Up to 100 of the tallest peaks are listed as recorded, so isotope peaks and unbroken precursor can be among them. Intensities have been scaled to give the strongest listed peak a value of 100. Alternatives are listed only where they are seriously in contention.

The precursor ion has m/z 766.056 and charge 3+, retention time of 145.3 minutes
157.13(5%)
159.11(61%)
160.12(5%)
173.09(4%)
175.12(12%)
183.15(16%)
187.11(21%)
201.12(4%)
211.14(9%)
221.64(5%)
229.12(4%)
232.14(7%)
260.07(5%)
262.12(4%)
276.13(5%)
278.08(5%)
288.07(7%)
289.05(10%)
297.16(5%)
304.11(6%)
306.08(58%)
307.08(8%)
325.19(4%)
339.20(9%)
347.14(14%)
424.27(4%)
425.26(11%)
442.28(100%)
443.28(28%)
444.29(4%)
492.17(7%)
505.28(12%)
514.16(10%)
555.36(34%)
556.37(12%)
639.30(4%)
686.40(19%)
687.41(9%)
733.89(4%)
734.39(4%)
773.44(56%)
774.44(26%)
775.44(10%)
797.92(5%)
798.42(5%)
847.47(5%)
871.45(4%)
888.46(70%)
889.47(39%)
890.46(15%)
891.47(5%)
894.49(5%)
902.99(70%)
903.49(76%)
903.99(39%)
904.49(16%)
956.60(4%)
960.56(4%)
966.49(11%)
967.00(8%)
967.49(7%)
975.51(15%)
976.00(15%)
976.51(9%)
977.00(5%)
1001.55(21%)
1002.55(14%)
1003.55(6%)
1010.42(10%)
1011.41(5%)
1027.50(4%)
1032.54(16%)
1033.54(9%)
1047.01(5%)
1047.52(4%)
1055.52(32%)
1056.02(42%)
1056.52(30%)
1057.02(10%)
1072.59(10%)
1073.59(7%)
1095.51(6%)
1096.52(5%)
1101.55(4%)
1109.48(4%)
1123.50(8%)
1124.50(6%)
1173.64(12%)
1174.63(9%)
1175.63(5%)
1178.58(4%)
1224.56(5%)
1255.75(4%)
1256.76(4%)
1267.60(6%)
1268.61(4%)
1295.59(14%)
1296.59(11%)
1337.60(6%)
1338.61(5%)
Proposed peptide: SVC[Carbamidomethyl]EPIQTGITSIDAM[Oxidation]IPIGR plus a sodium ion in place of a proton (+21.982 Da), site not determined (very likely, 90%)
Interpreted peaks:
- y1, 175.12
- y2, 232.14
- y4, 442.28
- y4²⁺, 221.64
- y5, 555.36
- y7, 773.44
- y8, 888.46
- y9, 1001.55
- y18²⁺, 975.51
- y19²⁺, 1055.52
- b2, 187.11
- b3, 347.14
- b12, 1295.59
- y4-H2O, 424.27
- y19-NH3²⁺, 1047.01
- a2, 159.11
- a12, 1267.60
- int PI-CO, 183.15
- int SI, 201.12
- int PI, 211.14
- int ID, 229.12
- int PIQ, 339.20
- a2+i, 160.12
- y4+i, 443.28
- y4+2i, 444.29
- y5+i, 556.37
- y7+i, 774.44
- y7+2i, 775.44
- y8+i, 889.47
- y8+2i, 890.46
- y8+3i, 891.47
- y18²⁺+i, 976.00
- y18²⁺+2i, 976.51
- y9+i, 1002.55
- y9+2i, 1003.55
- y19-NH3²⁺+i, 1047.52
- y19²⁺+i, 1056.02
- y19²⁺+2i, 1056.52
- y19²⁺+3i, 1057.02
- a12+i, 1268.61
- b12+i, 1296.59

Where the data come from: The protease here was trypsin. The spectra were recorded on Q Exactive.